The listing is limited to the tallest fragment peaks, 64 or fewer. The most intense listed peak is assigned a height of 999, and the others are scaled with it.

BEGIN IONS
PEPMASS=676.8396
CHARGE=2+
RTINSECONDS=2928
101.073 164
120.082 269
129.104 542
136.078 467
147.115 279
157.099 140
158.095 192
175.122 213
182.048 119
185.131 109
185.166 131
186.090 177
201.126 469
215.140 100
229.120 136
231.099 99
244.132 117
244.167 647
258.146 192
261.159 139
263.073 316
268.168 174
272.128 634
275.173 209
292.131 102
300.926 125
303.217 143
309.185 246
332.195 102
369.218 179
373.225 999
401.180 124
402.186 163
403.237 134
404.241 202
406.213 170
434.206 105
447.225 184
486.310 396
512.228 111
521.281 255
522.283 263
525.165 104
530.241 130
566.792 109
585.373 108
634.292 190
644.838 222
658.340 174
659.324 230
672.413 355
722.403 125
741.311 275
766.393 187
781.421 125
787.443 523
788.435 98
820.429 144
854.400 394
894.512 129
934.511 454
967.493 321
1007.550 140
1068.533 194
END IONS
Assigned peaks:
- y(3), 373.225
- b(3), 272.128
- a(2), 129.104
- y(7), 787.443
- y(8), 934.511
- y(4), 486.310
- y(6), 672.413
- imm F, 120.082
- p-CH4SO++, 644.838
- y(1), 175.122
- y(1)-NH3, 158.095
- b(2), 157.099
- a(3), 244.132
Proposed peptide: GVDM(ox)FDSVLPTR, confident, 99%
Formula: C58H93N15O20S; Monoisotopic mass: 1351.6442 Da; Share of listed intensity explained: 34%; Cleavages seen: 8 of 11; Precursor neutral mass: 1351.665 Da

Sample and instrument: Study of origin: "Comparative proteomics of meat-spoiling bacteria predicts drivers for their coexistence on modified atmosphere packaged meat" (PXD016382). The sample: material: bacterial cells; medium: meat simulation medium; time: exponential growth phase. Digestion was done with trypsin. MS2 spectra: HCD, acquired on Q Exactive HF-X.